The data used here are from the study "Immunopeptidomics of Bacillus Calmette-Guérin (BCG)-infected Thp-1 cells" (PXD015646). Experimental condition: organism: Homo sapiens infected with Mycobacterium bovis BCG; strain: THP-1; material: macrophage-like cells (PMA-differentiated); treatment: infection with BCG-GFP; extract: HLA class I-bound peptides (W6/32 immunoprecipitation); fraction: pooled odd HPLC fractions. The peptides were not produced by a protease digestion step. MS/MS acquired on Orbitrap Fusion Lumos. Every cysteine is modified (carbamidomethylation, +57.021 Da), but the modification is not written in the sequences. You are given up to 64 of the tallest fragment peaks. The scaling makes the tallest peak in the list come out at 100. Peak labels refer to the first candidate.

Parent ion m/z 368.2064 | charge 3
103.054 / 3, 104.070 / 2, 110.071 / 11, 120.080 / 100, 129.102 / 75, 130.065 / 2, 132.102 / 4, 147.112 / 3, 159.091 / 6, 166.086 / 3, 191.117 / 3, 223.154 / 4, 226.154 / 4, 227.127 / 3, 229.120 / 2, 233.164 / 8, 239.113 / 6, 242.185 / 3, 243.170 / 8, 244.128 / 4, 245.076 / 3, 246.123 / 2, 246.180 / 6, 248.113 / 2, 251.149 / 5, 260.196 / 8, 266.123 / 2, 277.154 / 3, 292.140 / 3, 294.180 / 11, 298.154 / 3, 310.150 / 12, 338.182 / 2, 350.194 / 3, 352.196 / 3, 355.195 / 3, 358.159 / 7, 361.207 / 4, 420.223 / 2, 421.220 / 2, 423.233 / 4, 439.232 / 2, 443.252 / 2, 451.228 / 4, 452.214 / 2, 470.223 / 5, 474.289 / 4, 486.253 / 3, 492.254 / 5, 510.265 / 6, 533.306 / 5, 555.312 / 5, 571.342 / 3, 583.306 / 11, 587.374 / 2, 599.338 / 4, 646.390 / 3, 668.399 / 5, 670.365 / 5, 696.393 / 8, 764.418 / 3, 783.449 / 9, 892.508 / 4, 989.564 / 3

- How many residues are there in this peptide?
  Its length is 9 residues.

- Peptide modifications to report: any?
  No modifications to list.

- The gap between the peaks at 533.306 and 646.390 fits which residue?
  Measured gap 113.084 versus residue mass 113.084: a match to leucine or isoleucine (L/I).

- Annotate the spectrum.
  132.102 y_1
260.196 y_2
533.306 y_4
646.390 y_5
783.449 y_6
486.253 b_8(2+)
242.185 y_2-18
243.170 y_2-17
191.117 a_2
292.140 internal ATH-18
310.150 internal ATH
338.182 internal HIS
352.196 internal THI
423.233 internal ATHI
439.232 internal THIS
110.071 imm H
120.080 imm F
159.091 imm W

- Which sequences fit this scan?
  FATHISWKL
Conf.: confident, 99%
Lower-ranked matches: nothing close

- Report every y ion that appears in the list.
  y1, y2, y4, y5 and y6.